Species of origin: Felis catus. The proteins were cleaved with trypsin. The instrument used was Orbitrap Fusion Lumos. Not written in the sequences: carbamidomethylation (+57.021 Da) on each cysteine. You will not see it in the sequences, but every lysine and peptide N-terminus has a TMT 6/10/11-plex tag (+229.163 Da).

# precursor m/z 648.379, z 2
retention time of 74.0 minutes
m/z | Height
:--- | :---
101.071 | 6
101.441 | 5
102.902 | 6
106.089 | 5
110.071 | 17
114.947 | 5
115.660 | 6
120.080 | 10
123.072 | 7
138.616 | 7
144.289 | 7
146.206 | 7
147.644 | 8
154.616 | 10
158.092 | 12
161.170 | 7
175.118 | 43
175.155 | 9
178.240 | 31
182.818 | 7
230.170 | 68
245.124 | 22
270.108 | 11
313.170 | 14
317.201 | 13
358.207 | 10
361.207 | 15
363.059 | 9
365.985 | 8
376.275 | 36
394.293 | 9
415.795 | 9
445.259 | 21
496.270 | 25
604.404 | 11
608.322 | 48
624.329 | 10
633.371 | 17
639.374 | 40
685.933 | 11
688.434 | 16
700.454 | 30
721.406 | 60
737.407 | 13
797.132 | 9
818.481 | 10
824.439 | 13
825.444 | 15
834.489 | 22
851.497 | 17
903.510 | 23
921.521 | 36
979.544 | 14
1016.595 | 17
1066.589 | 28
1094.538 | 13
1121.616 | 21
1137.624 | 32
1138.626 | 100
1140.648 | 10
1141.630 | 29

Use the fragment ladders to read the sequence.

Neutral mass 1294.743 Da (precursor m/z 648.379, 2+).

In the y series, reading runs from the C-terminus and begins at water plus a proton (19.018):
y1 175.118: +156.100 = R
y? 688.434: +513.316 = residues not identified by this step
y? 851.497: +163.063 = Y
Beyond the last y ion, up to the whole peptide (MH+): 444.25 = a gap that could be N + T, or Q + S, after taking off the terminal +229.16

The b ions, taken from the N-terminus, build up from a proton (1.007):
b1 317.201: +316.194 = S with the terminal +229.16
b2 445.259: +128.058 = Q
b3 608.322: +163.063 = Y
b4 721.406: +113.084 = L/I
b5 834.489: +113.083 = L/I
b6 921.521: +87.032 = S
What remains between the final b ion and the whole peptide (MH+, less water)? 356.22 = residues not identified by this step

Between the cleavages of b 921.521 and y 175.118, by the precursor mass: 200.12 = a gap that could be L/I + S, or T + V

Partial sequence: SQYLLS[gap 200.12]R. I and L are not distinguished.

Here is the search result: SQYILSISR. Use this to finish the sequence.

200.12 = IS (calculated 200.116)
Its calculated mass is 1294.745 Da, and the precursor gives 1294.743.

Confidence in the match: firm, 99%
Peak assignments: 175.118 = y1 +R | 688.434 = y6 | 851.497 = y7 +Y | 317.201 = b1 +S | 445.259 = b2 +Q | 608.322 = b3 +Y | 721.406 = b4 +I | 834.489 = b5 +L | 921.521 = b6 +S | 158.092 = y1-NH3 | 245.124 = y2-NH3 | 358.207 = y3-NH3 | 903.510 = b6-H2O | 1016.595 = b7-H2O | 639.374 = p-H2O(2+) | 101.071 = imm Q | 230.170 = cleaved tag
Probably mixed in: EHQISPGDFPNLK (3+), giving 376.275 = y1 | 496.270 = b2 | 624.329 = b3 | 700.454 = y4 | 737.407 = b4 | 824.439 = b5